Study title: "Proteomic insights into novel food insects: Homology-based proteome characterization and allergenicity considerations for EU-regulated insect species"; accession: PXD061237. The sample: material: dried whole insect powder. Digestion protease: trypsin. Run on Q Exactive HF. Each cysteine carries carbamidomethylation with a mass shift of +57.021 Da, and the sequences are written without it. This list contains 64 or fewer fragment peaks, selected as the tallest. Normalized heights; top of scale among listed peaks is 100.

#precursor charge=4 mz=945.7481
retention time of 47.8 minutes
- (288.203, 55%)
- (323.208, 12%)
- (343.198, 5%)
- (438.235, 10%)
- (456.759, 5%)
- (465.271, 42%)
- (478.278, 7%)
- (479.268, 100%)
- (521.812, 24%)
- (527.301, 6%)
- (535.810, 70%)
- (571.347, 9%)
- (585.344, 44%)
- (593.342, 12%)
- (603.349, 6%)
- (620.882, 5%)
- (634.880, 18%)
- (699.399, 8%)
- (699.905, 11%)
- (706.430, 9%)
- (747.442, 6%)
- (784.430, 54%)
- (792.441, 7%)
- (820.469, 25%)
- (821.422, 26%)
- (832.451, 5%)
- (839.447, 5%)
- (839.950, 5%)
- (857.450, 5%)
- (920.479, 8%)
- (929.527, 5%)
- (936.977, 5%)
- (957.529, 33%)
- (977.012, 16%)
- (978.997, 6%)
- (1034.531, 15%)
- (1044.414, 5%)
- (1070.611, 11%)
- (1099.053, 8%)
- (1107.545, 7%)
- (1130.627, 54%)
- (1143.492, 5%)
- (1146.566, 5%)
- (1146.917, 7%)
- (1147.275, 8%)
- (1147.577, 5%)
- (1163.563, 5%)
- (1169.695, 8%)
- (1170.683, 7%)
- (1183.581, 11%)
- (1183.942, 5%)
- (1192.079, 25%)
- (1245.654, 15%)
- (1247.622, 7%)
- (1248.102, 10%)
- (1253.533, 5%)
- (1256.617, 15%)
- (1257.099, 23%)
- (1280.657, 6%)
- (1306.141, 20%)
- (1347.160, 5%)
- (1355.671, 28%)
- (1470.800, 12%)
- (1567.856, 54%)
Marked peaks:
288.203 y2 +LR
603.349 y5 +VTD
821.422 y7 +SM
920.479 y8 +V
1130.627 y10 +PL
1245.654 y11 +D
1470.800 y13 +PK
1567.856 y14 +P
784.430 y14²⁺
977.012 y17²⁺ +EQQ
1034.531 y18²⁺ +D
1099.053 y19²⁺ +E
1163.563 y20²⁺ +E
1192.079 y21²⁺ +G
1306.141 y23²⁺ +VE
1355.671 y24²⁺ +V
343.198 b3 +TLQ
593.342 b5 +HL
706.430 b6 +I
820.469 b7 +N
957.529 b8 +H
479.268 b8²⁺
1070.611 b9 +I
535.810 b9²⁺
1169.695 b10 +V
585.344 b10²⁺
634.880 b11²⁺ +V
699.399 b12²⁺ +E
792.441 b14²⁺ +GE
978.997 b17²⁺ +EDE
839.447 y15-H2O²⁺
839.950 y15-NH3²⁺
1347.160 y24-NH3²⁺
527.301 b9-NH3²⁺
323.208 int. PPK
438.235 int. PPKD
478.278 int. HLIN
699.905 b12²⁺ M+1
Likeliest peptide: TLQHLINHIVVEGEEDEQQPPKDPLVSMVTDLR
Confidence: high
Mods: none
Elemental formula: C164H267N45O55S
Calculated mass: 3778.9200 Da
Precursor error: +11.4 ppm
Share of listed intensity explained: 77%
Cleavages seen: 22 of 32
Source protein: Vitellogenin B (A0A4Y5R7W2)
Position in protein: 375-407
Precursor neutral mass: 3778.963 Da
Order taken from the database: T1-Q3, H4-L5, P21-K22, P24-L25, S27-M28, V29-D31, L32-R33